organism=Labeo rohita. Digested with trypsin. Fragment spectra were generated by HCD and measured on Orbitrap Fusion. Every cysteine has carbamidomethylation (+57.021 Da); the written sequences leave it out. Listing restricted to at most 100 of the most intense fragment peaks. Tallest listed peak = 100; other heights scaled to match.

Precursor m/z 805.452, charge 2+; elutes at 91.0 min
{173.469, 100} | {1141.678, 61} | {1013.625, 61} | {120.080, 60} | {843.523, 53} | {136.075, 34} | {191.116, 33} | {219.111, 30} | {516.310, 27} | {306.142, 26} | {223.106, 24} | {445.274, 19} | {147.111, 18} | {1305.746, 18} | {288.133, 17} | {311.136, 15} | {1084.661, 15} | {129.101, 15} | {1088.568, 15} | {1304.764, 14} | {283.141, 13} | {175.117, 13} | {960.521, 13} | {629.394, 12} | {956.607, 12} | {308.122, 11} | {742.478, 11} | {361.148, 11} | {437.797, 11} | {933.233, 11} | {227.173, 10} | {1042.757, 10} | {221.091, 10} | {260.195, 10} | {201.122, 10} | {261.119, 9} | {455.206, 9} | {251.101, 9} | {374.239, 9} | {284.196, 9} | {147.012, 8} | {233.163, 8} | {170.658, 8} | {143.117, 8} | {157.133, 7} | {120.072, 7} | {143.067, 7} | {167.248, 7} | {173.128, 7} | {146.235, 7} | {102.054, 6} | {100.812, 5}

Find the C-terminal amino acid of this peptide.
K (lysine).

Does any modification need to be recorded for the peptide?
None to report.

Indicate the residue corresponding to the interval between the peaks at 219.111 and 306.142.
Delta = 87.031; match: serine (S) (residue mass 87.032).

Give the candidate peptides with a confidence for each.
AFSYGAGITLLAANLK (very high)

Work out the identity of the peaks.
147.11 -> y1 | 260.20 -> y2 | 374.24 -> y3 | 445.27 -> y4 | 516.31 -> y5 | 629.39 -> y6 | 742.48 -> y7 | 843.52 -> y8 | 956.61 -> y9 | 1013.63 -> y10 | 1084.66 -> y11 | 1141.68 -> y12 | 1304.76 -> y13 | 219.11 -> b2 | 306.14 -> b3 | 129.10 -> y1-H2O | 288.13 -> b3-H2O | 191.12 -> a2 | 221.09 -> internal-YG | 223.11 -> internal-SY-CO | 227.17 -> internal-LL | 251.10 -> internal-SY | 308.12 -> internal-SYG | 120.08 -> imm F | 136.08 -> imm Y

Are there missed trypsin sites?
No missed sites.

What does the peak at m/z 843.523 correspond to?
That peak, m/z 843.523, is y8: the last 8 residues (TLLAANLK), charge 1+.

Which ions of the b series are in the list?
b2 and b3.

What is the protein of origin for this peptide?
Biotinidase (ROHU_004659, A0A498NKC4), residues 256 to 271 (shared; other genes: 2).